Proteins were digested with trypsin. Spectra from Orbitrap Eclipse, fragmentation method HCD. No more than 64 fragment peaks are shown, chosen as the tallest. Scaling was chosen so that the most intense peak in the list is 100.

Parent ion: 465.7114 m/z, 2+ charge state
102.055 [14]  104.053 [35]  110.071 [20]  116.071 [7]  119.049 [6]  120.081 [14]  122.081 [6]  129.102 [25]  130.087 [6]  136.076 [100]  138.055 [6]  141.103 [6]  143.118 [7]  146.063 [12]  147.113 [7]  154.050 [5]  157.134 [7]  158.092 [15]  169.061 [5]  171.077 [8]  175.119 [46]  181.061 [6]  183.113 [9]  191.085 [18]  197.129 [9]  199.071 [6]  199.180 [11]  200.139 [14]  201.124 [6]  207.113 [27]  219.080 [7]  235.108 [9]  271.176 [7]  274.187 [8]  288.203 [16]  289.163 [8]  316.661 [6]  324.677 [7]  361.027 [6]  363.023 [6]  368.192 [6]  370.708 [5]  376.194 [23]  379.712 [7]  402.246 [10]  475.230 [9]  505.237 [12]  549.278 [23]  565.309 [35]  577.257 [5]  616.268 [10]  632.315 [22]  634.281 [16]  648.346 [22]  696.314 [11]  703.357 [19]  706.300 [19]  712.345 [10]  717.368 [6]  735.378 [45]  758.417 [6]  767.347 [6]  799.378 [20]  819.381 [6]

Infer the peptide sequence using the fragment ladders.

Since the precursor at m/z 465.7114 has charge 2+, its neutral mass is 929.408 Da.

Reading from the C-terminal end, the y series starts at water plus a proton (19.018):
y1 175.119: +156.101 = R
y2 288.203: +113.084 = L/I
y3 402.246: +114.043 = N
y4 565.309: +163.063 = Y
y5 712.345: +147.036 = M(+15.99)
y6 799.378: +87.033 = S
From: last y ion; to: whole peptide (MH+); difference: 131.04 = M

MSM[Oxidation]YNLR, calculated mass 929.410 Da, is the peptide that was matched. Caveat: nothing in these steps tells L from I.

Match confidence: 0.99
Annotated peaks: 136.076 is Imm-Y, 175.119 is y1, 735.378 is y6-CH4SO, 104.053 is Imm-M, 565.309 is y4, 648.346 is y5-CH4SO, 799.378 is y6, 191.085 is a2, 288.203 is y2, 158.092 is y1-NH3, 402.246 is y3, 712.345 is y5, 271.176 is y2-NH3, 219.080 is b2